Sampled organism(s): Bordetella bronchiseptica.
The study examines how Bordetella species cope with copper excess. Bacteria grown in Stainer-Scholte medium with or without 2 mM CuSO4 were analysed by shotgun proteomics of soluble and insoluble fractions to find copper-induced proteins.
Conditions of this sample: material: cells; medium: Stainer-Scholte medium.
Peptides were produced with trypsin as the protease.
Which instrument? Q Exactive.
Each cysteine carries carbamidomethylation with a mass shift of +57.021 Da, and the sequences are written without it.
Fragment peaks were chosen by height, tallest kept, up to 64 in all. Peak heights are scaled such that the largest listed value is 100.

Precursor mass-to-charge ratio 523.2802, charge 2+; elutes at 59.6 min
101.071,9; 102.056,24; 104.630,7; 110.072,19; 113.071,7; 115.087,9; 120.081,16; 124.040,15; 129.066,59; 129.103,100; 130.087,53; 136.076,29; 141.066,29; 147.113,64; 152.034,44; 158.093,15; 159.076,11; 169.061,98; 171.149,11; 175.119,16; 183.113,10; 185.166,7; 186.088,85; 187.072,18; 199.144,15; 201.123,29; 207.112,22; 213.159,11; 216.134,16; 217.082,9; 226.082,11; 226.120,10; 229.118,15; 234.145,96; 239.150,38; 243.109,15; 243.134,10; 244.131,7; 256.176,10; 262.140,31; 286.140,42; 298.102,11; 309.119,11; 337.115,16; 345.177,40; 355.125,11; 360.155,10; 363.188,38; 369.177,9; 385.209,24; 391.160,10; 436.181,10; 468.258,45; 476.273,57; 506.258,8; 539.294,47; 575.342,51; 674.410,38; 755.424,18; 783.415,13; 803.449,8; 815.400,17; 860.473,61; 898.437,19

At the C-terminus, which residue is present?
Lysine, K.

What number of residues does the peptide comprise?
The peptide has 10 residues.

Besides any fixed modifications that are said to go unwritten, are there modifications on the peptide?
No modification to report.

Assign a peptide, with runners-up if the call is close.
GQGEVVLESK
Estimated confidence: 99%

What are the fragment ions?
y1+ = 147.113, y2+ = 234.145, y3+ = 363.188, y4+ = 476.273, y5+ = 575.342, y6+ = 674.410, y7+ = 803.449, y8+ = 860.473, b2+ = 186.088, b3+ = 243.109, y1-H2O+ = 129.103, y1-NH3+ = 130.087, y2-H2O+ = 216.134, y3-H2O+ = 345.177, b2-NH3+ = 169.061, b3-NH3+ = 226.082, b4-NH3+ = 355.125, a2+ = 158.093, internal GE-CO = 159.076, internal VV-CO = 171.149, internal VL-CO = 185.166, internal GE = 187.072, internal VV = 199.144, internal EV-CO = 201.123, internal VL = 213.159, internal ES = 217.082, internal EV = 229.118, internal LE = 243.134, internal GEV = 286.140, internal GEVV = 385.209, immonium Q = 101.071, immonium E = 102.056
Looks chimeric with: VRPDAPFDK/2 at m/z 522.78, with b2+ = 256.176, y2+ = 262.140, b4+ = 468.258, y4+ = 506.258, b5+ = 539.294, b7+ = 783.415, b8+ = 898.437